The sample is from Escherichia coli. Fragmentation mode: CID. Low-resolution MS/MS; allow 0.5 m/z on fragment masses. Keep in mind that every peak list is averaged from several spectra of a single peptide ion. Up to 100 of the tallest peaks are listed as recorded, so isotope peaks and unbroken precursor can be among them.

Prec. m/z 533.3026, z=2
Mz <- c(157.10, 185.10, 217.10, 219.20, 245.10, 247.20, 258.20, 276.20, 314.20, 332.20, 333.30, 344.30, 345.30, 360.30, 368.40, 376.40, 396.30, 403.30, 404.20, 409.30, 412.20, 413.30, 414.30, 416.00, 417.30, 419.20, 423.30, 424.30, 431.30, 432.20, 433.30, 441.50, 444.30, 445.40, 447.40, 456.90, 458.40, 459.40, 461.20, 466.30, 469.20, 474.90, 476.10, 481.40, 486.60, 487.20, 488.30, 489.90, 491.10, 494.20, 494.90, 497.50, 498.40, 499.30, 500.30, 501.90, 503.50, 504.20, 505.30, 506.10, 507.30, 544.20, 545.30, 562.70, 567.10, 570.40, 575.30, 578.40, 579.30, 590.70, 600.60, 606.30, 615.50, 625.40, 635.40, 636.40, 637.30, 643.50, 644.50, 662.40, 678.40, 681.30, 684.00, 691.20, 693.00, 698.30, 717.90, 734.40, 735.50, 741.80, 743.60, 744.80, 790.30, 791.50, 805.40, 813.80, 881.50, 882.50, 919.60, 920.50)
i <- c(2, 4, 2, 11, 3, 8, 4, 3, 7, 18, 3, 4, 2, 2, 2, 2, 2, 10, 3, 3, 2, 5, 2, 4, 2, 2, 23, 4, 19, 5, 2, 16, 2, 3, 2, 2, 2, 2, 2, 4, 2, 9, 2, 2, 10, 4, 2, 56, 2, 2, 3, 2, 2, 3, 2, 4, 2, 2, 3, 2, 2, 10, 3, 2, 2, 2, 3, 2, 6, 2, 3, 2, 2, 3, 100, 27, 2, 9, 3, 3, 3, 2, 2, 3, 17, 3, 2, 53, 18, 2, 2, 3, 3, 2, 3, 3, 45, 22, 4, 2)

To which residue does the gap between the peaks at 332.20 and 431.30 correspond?
The gap amounts to 99.10; the matching residue is valine (V) at residue mass 99.07.

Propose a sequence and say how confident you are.
SPFVLVFEK (99%)

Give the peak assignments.
a2 157.10, b2 185.10, y2-H2O 258.20, y2 276.20, b3-H2O 314.20, b3 332.20, a4 403.30, b4-H2O 413.30, b4-H2O 13C 414.30, y3 423.30, y3 13C 424.30, b4 431.30, b4 13C 432.20, y7++ 441.50, y8++ 489.90, y4-NH3 505.30, b5 544.20, b5 13C 545.30, b6-H2O 625.40, y5 635.40, y5 13C 636.40, b6 643.50, b6 13C 644.50, y6 734.40, y6 13C 735.50, y7 881.50, y7 13C 882.50, b8 919.60, b8 13C 920.50

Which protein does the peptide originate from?
Probable S-methylmethionine permease (mmuP, Q47689), residues 273 to 281.